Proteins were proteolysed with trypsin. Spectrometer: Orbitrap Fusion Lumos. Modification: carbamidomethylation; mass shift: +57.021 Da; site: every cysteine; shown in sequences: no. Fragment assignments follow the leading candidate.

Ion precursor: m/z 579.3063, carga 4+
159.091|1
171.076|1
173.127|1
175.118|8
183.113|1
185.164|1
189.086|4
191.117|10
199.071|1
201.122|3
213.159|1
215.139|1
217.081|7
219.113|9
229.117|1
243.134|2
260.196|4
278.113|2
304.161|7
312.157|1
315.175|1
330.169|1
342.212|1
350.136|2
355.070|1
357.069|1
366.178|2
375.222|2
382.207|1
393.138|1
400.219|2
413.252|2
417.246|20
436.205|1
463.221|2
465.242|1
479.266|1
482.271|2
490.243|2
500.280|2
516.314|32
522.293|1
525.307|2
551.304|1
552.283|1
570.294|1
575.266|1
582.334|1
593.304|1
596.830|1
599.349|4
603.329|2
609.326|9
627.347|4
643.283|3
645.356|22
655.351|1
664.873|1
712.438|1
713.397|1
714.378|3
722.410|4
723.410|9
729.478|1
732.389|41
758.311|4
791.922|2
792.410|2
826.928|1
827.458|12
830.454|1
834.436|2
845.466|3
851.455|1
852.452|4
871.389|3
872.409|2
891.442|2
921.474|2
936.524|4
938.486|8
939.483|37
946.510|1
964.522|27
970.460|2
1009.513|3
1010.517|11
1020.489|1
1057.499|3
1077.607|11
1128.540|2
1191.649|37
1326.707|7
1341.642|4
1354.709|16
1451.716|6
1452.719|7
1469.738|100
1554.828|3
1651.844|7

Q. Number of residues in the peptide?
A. The peptide is 21 residues long.

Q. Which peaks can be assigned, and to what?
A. 175.12 y1 +R; 304.16 y2 +Q[Deamidated]; 417.25 y3 +L; 516.31 y4 +V; 645.36 y5 +E; 732.39 y6 +S; 845.47 y7 +I; 342.21 b4; 413.25 b5 +A; 500.28 b6 +S; 599.35 b7 +V; 712.44 b8 +L; 827.46 b9 +D; 964.52 b10 +H; 1077.61 b11 +I; 1191.65 b12 +N; 1354.71 b13 +Y; 1469.74 b14 +D; 791.92 b15^2 +I; 400.22 y3-17; 627.35 y5-18; 714.38 y6-18; 482.27 b6-18; 946.51 b10-18; 1451.72 b14-18; 1452.72 b14-17; 1651.84 b16-18; 826.93 b16-17^2; 891.44 b17-17^2; 936.52 a10; 173.13 IS-28 internal; 183.11 IS-18 internal; 185.16 VL-28 internal; 189.09 SE-28 internal; 199.07 SE-18 internal; 201.12 IS internal; 213.16 VL internal; 215.14 LQ[Deamidated]-28 internal; 217.08 SE internal; 229.12 LD internal; 243.13 LQ[Deamidated] internal; 278.11 NY internal; 366.18 LDH internal; 393.14 NYD internal

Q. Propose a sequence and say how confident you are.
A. KGGVASVLDHINYDISEVLQ[Deamidated]R
Confidence in the match: 0.99